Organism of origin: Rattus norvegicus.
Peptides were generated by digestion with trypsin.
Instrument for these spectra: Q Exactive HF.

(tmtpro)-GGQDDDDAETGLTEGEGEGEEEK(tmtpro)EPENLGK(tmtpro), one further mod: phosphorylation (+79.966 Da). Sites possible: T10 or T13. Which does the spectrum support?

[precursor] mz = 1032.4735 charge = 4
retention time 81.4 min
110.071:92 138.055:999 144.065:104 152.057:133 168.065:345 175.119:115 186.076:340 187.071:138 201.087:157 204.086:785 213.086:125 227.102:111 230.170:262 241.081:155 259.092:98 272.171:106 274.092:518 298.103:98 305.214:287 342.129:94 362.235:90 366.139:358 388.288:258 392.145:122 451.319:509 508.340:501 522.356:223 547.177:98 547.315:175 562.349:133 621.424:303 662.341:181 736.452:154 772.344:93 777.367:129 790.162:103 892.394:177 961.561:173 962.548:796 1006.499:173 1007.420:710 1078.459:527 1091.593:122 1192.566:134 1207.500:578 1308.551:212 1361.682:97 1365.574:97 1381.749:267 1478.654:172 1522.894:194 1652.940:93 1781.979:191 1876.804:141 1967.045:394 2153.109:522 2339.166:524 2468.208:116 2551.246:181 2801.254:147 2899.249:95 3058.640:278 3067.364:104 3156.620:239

The modified site is T13, giving (tmtpro)-GGQDDDDAETGLT(ph)EGEGEGEEEK(tmtpro)EPENLGK(tmtpro). A modification at T13 accounts for b10 at 1308.551, b11 at 1365.574 and b12 at 1478.654, whereas one at T10 does not.

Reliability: 0.99
Annotated peaks:
int(DA): 187.071
int(AE): 201.087
int(EP): 227.102
int(EE-H2O): 241.081
int(EE): 259.092
cleaved tag: 305.214
b1: 362.235
y1: 451.319
y2: 508.340
b3: 547.315
int(EK(tmtpro)): 562.349
y3: 621.424
b4: 662.341
b5: 777.367
b6: 892.394
y6: 961.561
b7: 1007.420
b8: 1078.459
b9: 1207.500
b10: 1308.551
b11: 1365.574
b12: 1478.654
y8: 1522.894
b16-H3PO4: 1876.804
y12: 1967.045
y14: 2153.109
y16: 2339.166
y17: 2468.208
y18-H3PO4: 2551.246